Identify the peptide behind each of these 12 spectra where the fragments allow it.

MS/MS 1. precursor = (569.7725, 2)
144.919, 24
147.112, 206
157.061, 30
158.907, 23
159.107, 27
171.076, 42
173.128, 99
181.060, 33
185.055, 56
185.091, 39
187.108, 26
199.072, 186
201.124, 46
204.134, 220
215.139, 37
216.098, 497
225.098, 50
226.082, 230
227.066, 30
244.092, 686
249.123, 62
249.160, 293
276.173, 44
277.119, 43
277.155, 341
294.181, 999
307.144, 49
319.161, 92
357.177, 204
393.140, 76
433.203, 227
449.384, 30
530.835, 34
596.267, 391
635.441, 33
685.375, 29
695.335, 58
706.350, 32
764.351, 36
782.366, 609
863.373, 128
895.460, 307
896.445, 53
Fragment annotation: 147.112 (y1 +K), 204.134 (y2 +G), 319.161 (y3 +N[+0.9840]), 433.203 (y4 +N), 596.267 (y5 +Y), 695.335 (y6 +V), 782.366 (y7 +S), 895.460 (y8 +I), 244.092 (b2 +NE), 357.177 (b3 +I), 187.108 (y2-NH3), 764.351 (y7-H2O), 226.082 (b2-H2O), 227.066 (b2-NH3), 216.098 (a2), 173.128 (int IS-CO), 201.124 (int IS), 393.140 (int YNN[+0.9840])
Proposed peptide: NEISVYNN[+0.9840]GK [confident, 99%]

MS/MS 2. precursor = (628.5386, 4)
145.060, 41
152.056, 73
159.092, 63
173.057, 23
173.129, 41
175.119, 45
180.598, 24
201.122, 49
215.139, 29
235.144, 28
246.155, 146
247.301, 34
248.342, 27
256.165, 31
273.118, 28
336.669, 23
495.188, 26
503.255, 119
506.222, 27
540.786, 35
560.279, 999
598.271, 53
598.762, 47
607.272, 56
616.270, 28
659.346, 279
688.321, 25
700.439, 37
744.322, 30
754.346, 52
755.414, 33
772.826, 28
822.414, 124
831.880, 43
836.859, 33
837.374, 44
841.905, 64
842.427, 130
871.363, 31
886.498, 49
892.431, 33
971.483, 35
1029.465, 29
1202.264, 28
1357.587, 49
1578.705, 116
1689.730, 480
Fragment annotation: 175.119 (y1 +R), 503.255 (y5), 560.279 (y6 +G), 744.322 (b6), 1689.730 (b14), 836.859 (b14-NH3++), 145.060 (int SG), 215.139 (int LT), 159.092 (Imm-W)
Proposed peptide: TPEETWHLTETSYNPYGPSSGR with an M+2 precursor [possible, 60%]

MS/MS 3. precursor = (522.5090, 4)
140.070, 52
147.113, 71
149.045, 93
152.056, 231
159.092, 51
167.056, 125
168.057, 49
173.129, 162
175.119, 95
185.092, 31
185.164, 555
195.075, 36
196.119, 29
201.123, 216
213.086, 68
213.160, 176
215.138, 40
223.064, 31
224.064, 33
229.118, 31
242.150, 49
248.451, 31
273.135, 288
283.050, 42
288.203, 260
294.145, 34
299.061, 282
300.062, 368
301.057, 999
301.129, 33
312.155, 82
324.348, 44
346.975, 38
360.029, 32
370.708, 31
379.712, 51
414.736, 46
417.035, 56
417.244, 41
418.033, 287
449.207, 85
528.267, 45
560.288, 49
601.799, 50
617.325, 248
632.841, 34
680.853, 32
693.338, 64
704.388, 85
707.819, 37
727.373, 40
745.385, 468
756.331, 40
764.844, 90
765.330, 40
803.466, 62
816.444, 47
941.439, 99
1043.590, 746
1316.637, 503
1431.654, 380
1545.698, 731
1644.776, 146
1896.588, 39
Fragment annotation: 175.119 (y1 +R), 288.203 (y2 +I), 417.244 (y3 +E), 528.267 (y8++), 601.799 (y9++ +F), 1316.637 (y10 +N), 1431.654 (y11 +N[+0.9840]), 1545.698 (y12 +N), 1644.776 (y13 +V), 213.160 (b2 +LV), 707.819 (y11-NH3++), 764.844 (y12-NH3++), 185.164 (a2)
Proposed peptide: LVETVNN[+0.9840]NFSERHEEIR [likely, 65%]; LVETVN[+0.9840]NNFSERHEEIR [unlikely, 20%]; LVETVNNN[+0.9840]FSERHEEIR [unlikely, 10%]
The doubt is over which residue is modified.

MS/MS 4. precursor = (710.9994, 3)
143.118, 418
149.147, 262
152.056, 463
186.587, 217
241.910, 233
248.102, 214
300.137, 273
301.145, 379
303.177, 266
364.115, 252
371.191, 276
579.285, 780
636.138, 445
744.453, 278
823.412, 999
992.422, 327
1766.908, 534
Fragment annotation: 303.177 (y2 +QR), 579.285 (y4 +FE), 823.412 (y6 +LM), 371.191 (b4), 143.118 (a2)
Proposed peptide: AVAEIAAESMN[+0.9840]GYLMFEQR [possible, 60%]

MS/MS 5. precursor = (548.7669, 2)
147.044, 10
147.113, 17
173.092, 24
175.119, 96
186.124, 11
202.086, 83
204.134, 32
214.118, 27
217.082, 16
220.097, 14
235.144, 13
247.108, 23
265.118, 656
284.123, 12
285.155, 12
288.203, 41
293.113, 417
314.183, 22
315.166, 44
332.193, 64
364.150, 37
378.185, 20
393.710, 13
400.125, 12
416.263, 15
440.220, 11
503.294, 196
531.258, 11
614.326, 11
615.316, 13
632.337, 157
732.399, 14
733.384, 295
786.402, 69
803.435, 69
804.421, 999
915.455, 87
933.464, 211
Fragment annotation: 175.119 (y1 +R), 288.203 (y2 +I), 416.263 (y3 +Q), 503.294 (y4 +S), 632.337 (y5 +Q[+0.9840]), 733.384 (y6 +T), 804.421 (y7 +A), 933.464 (y8 +E), 293.113 (b2 +YE), 364.150 (b3 +A), 614.326 (y5-H2O), 615.316 (y5-NH3), 393.710 (y7-H2O++), 915.455 (y8-H2O), 265.118 (a2), 173.092 (int AT), 217.082 (int Q[+0.9840]S)
Proposed peptide: YEATQ[+0.9840]SQIR [confident, 99%]

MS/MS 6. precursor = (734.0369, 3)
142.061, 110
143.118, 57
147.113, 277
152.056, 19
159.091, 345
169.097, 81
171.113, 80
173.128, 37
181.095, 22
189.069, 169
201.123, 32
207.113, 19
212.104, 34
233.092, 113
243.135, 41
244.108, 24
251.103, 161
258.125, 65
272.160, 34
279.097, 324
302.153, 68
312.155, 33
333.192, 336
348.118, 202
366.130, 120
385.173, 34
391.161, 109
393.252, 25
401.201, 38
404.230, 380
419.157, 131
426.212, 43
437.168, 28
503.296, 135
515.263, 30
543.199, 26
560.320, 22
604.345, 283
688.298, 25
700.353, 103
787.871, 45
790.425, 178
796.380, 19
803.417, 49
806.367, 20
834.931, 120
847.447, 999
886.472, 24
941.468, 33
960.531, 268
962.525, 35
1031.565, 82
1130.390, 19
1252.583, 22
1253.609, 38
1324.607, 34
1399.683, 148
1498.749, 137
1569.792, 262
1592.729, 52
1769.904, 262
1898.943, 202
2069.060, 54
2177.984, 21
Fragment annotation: 147.113 (y1 +K), 393.252 (y3 +FV), 1399.683 (y12), 1498.749 (y13 +V), 1569.792 (y14 +A), 834.931 (y15++ +V), 1769.904 (y16 +T), 1898.943 (y17 +E), 2069.060 (y19 +GI), 189.069 (b2 +MG), 302.153 (b3 +I), 941.468 (y17-NH3++), 272.160 (int TVA), 401.201 (int GIET)
Proposed peptide: MGIETVAVFSDADRN[+0.9840]SLFVK [likely, 75%]

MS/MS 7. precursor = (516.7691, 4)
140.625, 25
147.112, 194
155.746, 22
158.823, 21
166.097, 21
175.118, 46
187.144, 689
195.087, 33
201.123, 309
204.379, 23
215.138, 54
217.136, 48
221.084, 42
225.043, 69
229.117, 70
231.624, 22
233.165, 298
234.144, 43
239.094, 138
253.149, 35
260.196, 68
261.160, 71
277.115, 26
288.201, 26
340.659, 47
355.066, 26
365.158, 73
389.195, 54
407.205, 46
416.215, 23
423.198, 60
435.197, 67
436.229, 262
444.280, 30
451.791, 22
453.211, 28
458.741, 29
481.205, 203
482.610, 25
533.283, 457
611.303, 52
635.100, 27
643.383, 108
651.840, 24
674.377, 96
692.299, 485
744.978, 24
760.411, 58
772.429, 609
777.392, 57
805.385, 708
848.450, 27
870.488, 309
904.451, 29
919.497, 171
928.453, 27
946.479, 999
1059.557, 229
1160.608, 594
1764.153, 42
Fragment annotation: 147.112 (y1 +K), 234.144 (y2 +S), 444.280 (y4 +PL), 760.411 (y6 +C[+57.0215]R), 946.479 (y8 +GE), 1059.557 (y9 +I), 1160.608 (y10 +T), 229.117 (b2 +DI), 423.198 (b3 +H[+57.0215]), 692.299 (b6 +PGD), 805.385 (b7 +L), 904.451 (b8 +V), 436.229 (y7-H2O++), 201.123 (a2), 777.392 (a7), 187.144 (int TI-CO), 215.138 (int TI)
Proposed peptide: DIH[+57.0215]PGDLVTIGEC[+57.0215]RPLSK [likely, 70%]

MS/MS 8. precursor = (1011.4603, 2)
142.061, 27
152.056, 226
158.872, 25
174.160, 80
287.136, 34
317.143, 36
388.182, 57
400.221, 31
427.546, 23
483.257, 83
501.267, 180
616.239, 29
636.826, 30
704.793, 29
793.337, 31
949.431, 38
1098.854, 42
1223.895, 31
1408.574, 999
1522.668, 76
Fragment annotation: 793.337 (y6), 949.431 (y8 +GV), 1408.574 (y12), 704.793 (y12++), 317.143 (b3 +TSQ), 388.182 (b4 +A), 501.267 (b5 +L), 483.257 (b5-H2O), 287.136 (int SQA), 400.221 (int SQAL), 616.239 (int PSC[+57.0215]N[+0.9840]GV)
Proposed peptide: TSQALLPSC[+57.0215]N[+0.9840]GVWSDEEK [probable, 90%]

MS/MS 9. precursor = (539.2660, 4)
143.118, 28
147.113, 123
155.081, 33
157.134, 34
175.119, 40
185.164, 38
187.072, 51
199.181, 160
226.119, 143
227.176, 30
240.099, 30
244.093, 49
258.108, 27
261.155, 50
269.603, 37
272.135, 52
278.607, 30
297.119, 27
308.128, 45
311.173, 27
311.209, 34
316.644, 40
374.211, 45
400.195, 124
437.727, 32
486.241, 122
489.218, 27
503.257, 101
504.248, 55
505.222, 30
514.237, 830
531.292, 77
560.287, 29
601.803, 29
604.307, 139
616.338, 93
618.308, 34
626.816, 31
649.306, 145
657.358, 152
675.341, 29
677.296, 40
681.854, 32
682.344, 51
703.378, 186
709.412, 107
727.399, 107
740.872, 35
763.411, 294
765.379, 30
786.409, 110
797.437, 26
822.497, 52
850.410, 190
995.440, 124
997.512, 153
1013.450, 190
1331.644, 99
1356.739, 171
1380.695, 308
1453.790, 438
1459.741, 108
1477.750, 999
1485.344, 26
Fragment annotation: 147.113 (y1 +K), 626.816 (y11++), 1380.695 (y13 +GA), 1477.750 (y14 +P), 272.135 (b2 +RD), 400.195 (b3 +Q), 514.237 (b4 +N), 677.296 (b5 +Y), 618.308 (y11-NH3++), 682.344 (y13-NH3++), 1459.741 (y14-H2O), 486.241 (a4), 649.306 (a5), 226.119 (int PGA), 311.173 (int PNV)
Proposed peptide: RDQNYPGAIAIHHPNVAEK and an aluminium ion in place of three protons (+23.958 Da), position not fixed by the fragments [unlikely, 25%]

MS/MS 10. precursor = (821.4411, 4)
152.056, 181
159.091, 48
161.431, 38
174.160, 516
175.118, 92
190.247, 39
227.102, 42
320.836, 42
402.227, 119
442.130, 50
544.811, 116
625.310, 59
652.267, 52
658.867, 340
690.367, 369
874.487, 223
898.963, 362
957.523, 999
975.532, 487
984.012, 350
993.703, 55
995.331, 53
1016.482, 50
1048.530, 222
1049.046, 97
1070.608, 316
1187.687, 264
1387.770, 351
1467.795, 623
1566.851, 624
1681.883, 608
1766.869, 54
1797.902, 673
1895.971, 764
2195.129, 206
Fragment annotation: 175.118 (y1 +R), 1467.795 (y14), 1566.851 (y15 +V), 1681.883 (y16 +D), 898.963 (y17++ +N[+0.9840]), 1895.971 (y18 +V), 984.012 (y19++ +A), 1048.530 (y20++ +E), 2195.129 (y21 +V), 690.367 (b6), 402.227 (b7++ +L), 874.487 (b8 +A), 975.532 (b9 +T), 544.811 (b10++ +L), 1187.687 (b11 +V), 658.867 (b12++ +E), 1387.770 (b13 +A), 957.523 (b9-H2O), 1070.608 (b10-H2O), 227.102 (int EP)
Proposed peptide: DRIAPHLATLVEAVN[+0.9840]DVPASVEPSAVALRDR [likely, 80%]

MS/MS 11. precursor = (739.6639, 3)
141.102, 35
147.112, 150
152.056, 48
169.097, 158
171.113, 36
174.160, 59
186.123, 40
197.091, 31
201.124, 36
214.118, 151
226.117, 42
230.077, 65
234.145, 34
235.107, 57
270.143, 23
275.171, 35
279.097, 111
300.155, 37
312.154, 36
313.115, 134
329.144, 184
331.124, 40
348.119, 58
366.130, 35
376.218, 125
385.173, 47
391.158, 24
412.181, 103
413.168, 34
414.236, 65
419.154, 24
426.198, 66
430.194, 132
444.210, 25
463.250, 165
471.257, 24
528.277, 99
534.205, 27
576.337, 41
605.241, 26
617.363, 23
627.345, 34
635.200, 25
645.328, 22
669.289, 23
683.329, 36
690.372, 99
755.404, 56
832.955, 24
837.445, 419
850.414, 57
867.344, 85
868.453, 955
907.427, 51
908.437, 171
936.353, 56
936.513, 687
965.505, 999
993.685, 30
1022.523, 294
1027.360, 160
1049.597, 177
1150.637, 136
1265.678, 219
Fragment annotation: 147.112 (y1 +K), 414.236 (y4 +P[+15.9949]GP), 471.257 (y5 +G), 528.277 (y6 +G), 627.345 (y7 +V), 755.404 (y9 +GA), 868.453 (y10 +P[+15.9949]), 965.505 (y11 +P), 1022.523 (y12 +G), 169.097 (b2 +AP), 605.241 (b5 +EFC[+57.0215]), 867.344 (b7 +FD), 1027.360 (b8 +C[+57.0215]), 141.102 (a2), 270.143 (a3), 171.113 (int AV), 214.118 (int VGG), 226.117 (int PAG), 534.205 (int PEFC[+57.0215])
Proposed peptide: APEFC[+57.0215]FDC[+57.0215]PAGPP[+15.9949]GAVGGP[+15.9949]GPK [likely, 65%]; APEFC[+57.0215]FDC[+57.0215]PAGPP[+15.9949]GAVGGPGP[+15.9949]K [unlikely, 10%]
The doubt is over which residue is modified.

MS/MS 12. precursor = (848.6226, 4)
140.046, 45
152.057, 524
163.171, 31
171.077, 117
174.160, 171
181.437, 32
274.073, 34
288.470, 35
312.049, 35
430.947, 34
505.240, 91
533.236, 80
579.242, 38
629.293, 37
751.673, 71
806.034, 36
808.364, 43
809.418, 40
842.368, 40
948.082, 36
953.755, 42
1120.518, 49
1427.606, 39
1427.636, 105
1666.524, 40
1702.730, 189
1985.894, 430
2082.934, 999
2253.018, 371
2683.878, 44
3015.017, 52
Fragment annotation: 1120.518 (y12), 629.293 (y13++ +H), 1427.636 (y15 +P[+15.9949]G), 808.364 (y17++ +GM), 1702.730 (y18 +S), 1985.894 (y21 +P[+15.9949]GL), 2082.934 (y22 +P), 2253.018 (y24 +P[+15.9949]G), 751.673 (y24+++), 806.034 (y25+++ +Y), 953.755 (y30+++), 533.236 (b6), 505.240 (a6), 171.077 (int P[+15.9949]G)
Proposed peptide: AGYP[+15.9949]GAP[+15.9949]GTDGYP[+15.9949]GPP[+15.9949]GLSGMP[+15.9949]GHGGDQGFQGAAGR [unlikely, 30%]

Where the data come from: Sample: Caenorhabditis elegans. Digestion: trypsin. Instrument for these spectra: Q Exactive. Fragment m/z values are singly charged equivalents where a charge could be assigned, and as recorded otherwise.